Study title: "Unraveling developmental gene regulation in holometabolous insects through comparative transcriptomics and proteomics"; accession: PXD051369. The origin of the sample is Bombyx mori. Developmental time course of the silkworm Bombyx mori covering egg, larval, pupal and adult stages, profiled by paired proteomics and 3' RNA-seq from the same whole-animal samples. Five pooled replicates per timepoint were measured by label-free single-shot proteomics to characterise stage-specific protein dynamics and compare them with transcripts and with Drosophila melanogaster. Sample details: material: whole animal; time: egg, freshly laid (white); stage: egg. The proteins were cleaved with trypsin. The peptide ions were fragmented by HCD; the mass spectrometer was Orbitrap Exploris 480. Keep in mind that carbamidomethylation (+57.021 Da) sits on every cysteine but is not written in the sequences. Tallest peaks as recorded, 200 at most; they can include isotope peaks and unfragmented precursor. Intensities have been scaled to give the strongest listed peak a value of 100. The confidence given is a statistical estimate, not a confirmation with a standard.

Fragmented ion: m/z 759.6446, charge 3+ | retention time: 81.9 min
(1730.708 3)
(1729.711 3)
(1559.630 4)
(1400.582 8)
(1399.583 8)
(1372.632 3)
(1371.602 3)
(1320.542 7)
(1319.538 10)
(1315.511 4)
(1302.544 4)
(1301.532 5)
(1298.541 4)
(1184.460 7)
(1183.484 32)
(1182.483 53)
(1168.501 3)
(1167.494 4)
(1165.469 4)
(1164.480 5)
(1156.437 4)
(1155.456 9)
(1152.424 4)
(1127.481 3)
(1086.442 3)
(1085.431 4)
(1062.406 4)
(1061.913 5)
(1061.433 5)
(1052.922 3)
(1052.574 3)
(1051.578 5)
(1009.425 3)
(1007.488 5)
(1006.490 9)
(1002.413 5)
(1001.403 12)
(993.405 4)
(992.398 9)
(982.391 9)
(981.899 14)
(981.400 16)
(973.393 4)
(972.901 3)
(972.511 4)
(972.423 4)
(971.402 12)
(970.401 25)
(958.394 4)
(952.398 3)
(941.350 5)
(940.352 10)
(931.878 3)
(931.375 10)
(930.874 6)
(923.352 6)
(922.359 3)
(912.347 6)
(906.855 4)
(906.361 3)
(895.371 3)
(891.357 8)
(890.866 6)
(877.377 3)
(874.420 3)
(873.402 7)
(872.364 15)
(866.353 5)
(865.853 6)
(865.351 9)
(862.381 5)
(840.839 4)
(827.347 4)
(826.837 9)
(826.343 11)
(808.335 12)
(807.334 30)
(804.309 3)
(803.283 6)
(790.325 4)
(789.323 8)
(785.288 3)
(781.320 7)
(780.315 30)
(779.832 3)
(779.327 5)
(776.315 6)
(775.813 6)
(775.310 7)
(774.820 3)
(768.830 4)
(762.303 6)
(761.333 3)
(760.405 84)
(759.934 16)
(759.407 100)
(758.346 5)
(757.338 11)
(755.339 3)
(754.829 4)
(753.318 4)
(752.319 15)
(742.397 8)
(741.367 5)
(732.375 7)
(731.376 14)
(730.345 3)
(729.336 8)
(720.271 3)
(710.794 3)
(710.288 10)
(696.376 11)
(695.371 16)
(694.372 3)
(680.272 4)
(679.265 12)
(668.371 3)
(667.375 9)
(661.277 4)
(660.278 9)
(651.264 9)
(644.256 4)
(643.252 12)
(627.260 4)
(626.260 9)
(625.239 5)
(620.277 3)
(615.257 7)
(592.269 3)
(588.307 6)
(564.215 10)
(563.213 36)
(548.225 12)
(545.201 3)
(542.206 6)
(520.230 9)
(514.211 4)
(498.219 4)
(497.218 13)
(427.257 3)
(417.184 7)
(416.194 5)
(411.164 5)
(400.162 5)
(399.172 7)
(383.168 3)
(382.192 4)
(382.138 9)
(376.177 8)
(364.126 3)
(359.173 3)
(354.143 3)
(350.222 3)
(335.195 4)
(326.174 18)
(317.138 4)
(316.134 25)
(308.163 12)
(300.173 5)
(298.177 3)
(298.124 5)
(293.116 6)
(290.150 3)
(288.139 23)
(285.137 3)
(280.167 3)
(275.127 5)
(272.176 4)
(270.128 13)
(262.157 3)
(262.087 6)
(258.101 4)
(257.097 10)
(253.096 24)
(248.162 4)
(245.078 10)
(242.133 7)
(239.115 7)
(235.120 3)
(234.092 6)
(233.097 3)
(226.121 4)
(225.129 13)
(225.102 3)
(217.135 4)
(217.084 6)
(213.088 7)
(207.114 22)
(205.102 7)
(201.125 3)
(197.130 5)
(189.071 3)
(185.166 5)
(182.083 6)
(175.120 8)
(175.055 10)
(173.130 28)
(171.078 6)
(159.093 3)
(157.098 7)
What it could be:
* (+42.01)-LCTMGDTHHPDYPFHDEY [85%]
PTMs: acetylation on the N-terminus
Elemental formula: C100H133N25O33S2
Precursor error: +7.9 ppm
Matched intensity: 36%
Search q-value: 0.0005
Protein: NADP-dependent oxidoreductase domain-containing protein (A0A8R2ALZ1)
Protein positions: 298-315
Species: Bombyx mori
Order not fixed by the main ion series: L1-C2, G5-D6, T7-H8, H15-E17
Matched peaks:
mz,ion
182.083,y1
288.139,a2
293.116,y2-H2O
298.124,b2-H2O
316.134,b2
317.138,b2 13C
354.143,internal DTH
364.126,internal HDE-H2O
376.177,internal THH
382.138,internal HDE
382.192,internal PFH
399.172,b3-H2O
400.162,internal FHD
411.164,internal GDTH
417.184,b3
497.218,internal PFHD
498.219,internal PFHD 13C
520.230,a4
545.201,y4-H2O
548.225,b4
563.213,y4
564.215,y4 13C
620.277,internal PDYPF
626.260,internal PFHDE
627.260,internal PFHDE 13C
651.264,y10-H2O++
660.278,y10++
710.288,y5
720.271,b6
757.338,internal PDYPFH
758.346,internal PDYPFH 13C
775.310,b13-H2O++
775.813,b13-H2O++ 13C
776.315,b13-H2O++ 13C2
779.327,y12++
779.832,y12++ 13C
789.323,y6-H2O
790.325,y6-H2O 13C
807.334,y6
808.335,y6 13C
865.351,y14++
865.853,y14++ 13C
866.353,y14++ 13C2
930.874,y15++
931.375,y15++ 13C
931.878,y15++ 13C2
952.398,y7-H2O
970.401,y7
971.402,y7 13C
981.400,y16++
981.899,y16++ 13C
1085.431,y8
1086.442,y8 13C
1164.480,y9-H2O
1182.483,y9
1183.484,y9 13C
1301.532,y10-H2O
1302.544,y10-H2O 13C
1319.538,y10
1320.542,y10 13C
1729.711,y14
1730.708,y14 13C